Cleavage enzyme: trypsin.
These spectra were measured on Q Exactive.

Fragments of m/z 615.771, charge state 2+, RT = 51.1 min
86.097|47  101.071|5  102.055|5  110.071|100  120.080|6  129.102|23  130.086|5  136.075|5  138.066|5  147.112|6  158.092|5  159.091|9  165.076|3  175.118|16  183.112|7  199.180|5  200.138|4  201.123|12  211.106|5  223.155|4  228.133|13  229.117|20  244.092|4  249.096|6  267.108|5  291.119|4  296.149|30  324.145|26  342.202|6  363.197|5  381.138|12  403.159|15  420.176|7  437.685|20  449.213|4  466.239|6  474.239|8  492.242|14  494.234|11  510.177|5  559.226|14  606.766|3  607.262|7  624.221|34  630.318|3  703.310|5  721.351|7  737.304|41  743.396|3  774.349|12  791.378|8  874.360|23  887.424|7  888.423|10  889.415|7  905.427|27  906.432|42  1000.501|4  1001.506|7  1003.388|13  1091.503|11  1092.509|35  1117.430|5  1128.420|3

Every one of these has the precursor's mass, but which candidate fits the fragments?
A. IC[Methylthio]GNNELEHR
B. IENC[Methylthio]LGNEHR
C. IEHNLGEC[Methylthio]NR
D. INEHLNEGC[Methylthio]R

Best fit: D
For the b and y ions, the match counts are 3 for A, 5 for B, 6 for C and 10 for D.

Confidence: 99%
Annotation:
175.118,y1
381.138,y3
510.177,y4
624.221,y5
737.304,y6
874.360,y7
437.685,y7^2+
559.226,y9^2+
228.133,b2
494.234,b4
158.092,y1-NH3
211.106,b2-NH3
889.415,b8-H2O
200.138,a2
466.239,a4
606.766,precursor-H2O^2+
244.092,int NE
249.096,int EH-H2O
267.108,int EH
86.097,Imm-L/I
102.055,Imm-E
110.071,Imm-H
Likely also present: VEIIANDQGNR, charge 2, m/z 614.82; its peaks: b2 229.117, b3 342.202, y4 474.239, y6 703.310, y7 774.349, y8 887.424